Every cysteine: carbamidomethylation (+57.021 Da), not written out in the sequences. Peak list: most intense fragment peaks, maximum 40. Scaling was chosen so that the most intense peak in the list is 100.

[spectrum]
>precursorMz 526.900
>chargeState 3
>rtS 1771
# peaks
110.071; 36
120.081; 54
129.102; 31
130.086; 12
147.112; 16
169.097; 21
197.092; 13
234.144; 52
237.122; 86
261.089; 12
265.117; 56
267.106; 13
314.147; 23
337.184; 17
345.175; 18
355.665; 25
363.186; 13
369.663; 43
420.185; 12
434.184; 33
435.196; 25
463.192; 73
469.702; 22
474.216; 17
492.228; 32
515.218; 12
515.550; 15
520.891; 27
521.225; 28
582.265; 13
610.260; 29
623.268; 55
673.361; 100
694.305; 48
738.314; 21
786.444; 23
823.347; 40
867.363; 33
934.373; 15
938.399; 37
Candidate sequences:
#1 [+42.0106]-TAEHFQEAMEESK, probability 90%
Elemental formula: C66H99N17O26S
Share of listed intensity explained: 66%
Cleavages seen: 7 of 12
Protein: 45 kDa calcium-binding protein (SDF4, Q9BRK5)
Position in protein: 131-143
Order not shown by the fragments: T1-Q6
Peak assignments: imm(H) at 110.071, imm(F) at 120.081, y1-18 at 129.102, y1-17 at 130.086, y1 at 147.112, b2-18 at 197.092, y2 at 234.144, internal ME at 261.089, internal EH at 267.106, y3-18 at 345.175, y3 at 363.186, b6-18^2 at 369.663, b7-18^2 at 434.184, b4-18 at 463.192, b8-18^2 at 469.702, y4-18 at 474.216, y4 at 492.228, prec-18^3 at 520.891, prec-18^3 isotope at 521.225, b5-18 at 610.260, y5 at 623.268, y6 at 694.305, b6-18 at 738.314, y7 at 823.347, b7-18 at 867.363, y8-17 at 934.373, b8-18 at 938.399

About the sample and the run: The sample was obtained from Homo sapiens. Protease used: trypsin. The fragments were produced by HCD.